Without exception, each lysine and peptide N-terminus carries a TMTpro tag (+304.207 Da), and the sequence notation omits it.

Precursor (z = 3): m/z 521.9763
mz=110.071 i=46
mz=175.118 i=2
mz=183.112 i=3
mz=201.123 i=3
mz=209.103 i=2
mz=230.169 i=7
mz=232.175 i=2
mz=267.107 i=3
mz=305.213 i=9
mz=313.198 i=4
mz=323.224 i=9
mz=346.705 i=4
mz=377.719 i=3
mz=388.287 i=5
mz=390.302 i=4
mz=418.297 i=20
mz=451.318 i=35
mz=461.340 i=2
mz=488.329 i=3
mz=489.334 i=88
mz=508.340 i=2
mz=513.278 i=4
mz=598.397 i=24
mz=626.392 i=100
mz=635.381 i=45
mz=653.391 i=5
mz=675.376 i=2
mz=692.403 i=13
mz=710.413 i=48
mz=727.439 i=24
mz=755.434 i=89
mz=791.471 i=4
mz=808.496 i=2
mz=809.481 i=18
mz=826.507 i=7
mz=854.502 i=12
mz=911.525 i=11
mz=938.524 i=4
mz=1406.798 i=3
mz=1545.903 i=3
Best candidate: LAHEVGW[+15.9949]K
Probability: 90%
PTMs: oxidation on W7
Formula: C60[13C]14H116N14[15N]4O18
Precursor mass error: +0.3 ppm
Bond coverage: 7 of 7
Observed mass: 1562.907 Da
Stretches of unproven order: none
What each peak is:
mz=110.071 i=46 assignment=immonium H
mz=175.118 i=2 assignment=unknown
mz=183.112 i=3 assignment=unknown
mz=201.123 i=3 assignment=unknown
mz=209.103 i=2 assignment=int AH
mz=230.169 i=7 assignment=unknown
mz=232.175 i=2 assignment=unknown
mz=267.107 i=3 assignment=int HE
mz=305.213 i=9 assignment=intact tag
mz=313.198 i=4 assignment=unknown
mz=323.224 i=9 assignment=unknown
mz=346.705 i=4 assignment=unknown
mz=377.719 i=3 assignment=unknown
mz=388.287 i=5 assignment=unknown
mz=390.302 i=4 assignment=a1
mz=418.297 i=20 assignment=b1
mz=451.318 i=35 assignment=y1
mz=461.340 i=2 assignment=a2
mz=488.329 i=3 assignment=unknown
mz=489.334 i=88 assignment=b2
mz=508.340 i=2 assignment=unknown
mz=513.278 i=4 assignment=unknown
mz=598.397 i=24 assignment=a3
mz=626.392 i=100 assignment=b3
mz=635.381 i=45 assignment=y2-H2O
mz=653.391 i=5 assignment=y2
mz=675.376 i=2 assignment=unknown
mz=692.403 i=13 assignment=y3-H2O
mz=710.413 i=48 assignment=y3
mz=727.439 i=24 assignment=a4
mz=755.434 i=89 assignment=b4
mz=791.471 i=4 assignment=y4-H2O
mz=808.496 i=2 assignment=unknown
mz=809.481 i=18 assignment=y4
mz=826.507 i=7 assignment=a5
mz=854.502 i=12 assignment=b5
mz=911.525 i=11 assignment=b6
mz=938.524 i=4 assignment=y5
mz=1406.798 i=3 assignment=unknown
mz=1545.903 i=3 assignment=unknown

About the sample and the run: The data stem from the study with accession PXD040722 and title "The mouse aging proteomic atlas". Species sampled: Mus musculus. Sample conditions: strain: C57BL/6J; genotype: wild type; mixed in run: ages 6, 15, 24 and 30 months. enzyme=trypsin. The mass spectrometer was Orbitrap Fusion Lumos.